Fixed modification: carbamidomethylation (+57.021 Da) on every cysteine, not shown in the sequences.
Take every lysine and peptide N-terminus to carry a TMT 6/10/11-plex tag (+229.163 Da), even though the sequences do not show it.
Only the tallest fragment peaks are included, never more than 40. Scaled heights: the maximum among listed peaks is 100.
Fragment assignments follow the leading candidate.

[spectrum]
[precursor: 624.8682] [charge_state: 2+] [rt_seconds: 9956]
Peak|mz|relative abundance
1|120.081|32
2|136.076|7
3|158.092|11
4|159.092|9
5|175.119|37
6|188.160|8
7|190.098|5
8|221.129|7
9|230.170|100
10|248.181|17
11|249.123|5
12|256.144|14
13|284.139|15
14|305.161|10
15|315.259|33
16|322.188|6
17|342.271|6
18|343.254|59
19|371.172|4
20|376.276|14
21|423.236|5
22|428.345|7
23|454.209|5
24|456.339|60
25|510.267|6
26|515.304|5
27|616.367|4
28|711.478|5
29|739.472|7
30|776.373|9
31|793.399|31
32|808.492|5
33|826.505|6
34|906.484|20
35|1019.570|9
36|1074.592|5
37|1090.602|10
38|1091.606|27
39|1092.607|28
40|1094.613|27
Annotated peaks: 175.119 y1 +R, 322.188 y2 +F, 423.236 y3 +T, 510.267 y4 +S, 793.399 y6 +PW, 906.484 y7 +L, 343.254 b1 +I, 456.339 b2 +L, 739.472 b4 +PW, 826.505 b5 +S, 158.092 y1-NH3, 305.161 y2-NH3, 776.373 y6-NH3, 808.492 b5-H2O, 315.259 a1, 428.345 a2, 711.478 a4, 221.129 int(TF-CO), 249.123 int(TF), 256.144 int(PW-CO), 284.139 int(PW), 371.172 int(PWS), 120.081 imm F, 159.092 imm W, 230.170 cleaved tag
Suggested sequence: ILPWSTFR [confident, 99%]
Molecular formula: C58[13C]4H94N13[15N]O13
Theoretical neutral mass: 1247.7229 Da
Mass error: -0.9 ppm
Source protein: DNA-directed RNA polymerase II subunit RPB1 (POLR2A, P24928)
Position in protein: 476-483

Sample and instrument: Sample: Homo sapiens. Recorded for this sample: material: lung tissue; clinical group: never-smoker lung adenocarcinoma without EGFR or ALK alteration; extract: tryptic peptides, high-pH reversed-phase fraction, global proteome; fraction: 7. The proteins underwent trypsin digestion. Mass spectrometer: Q Exactive. Fragmentation method: HCD.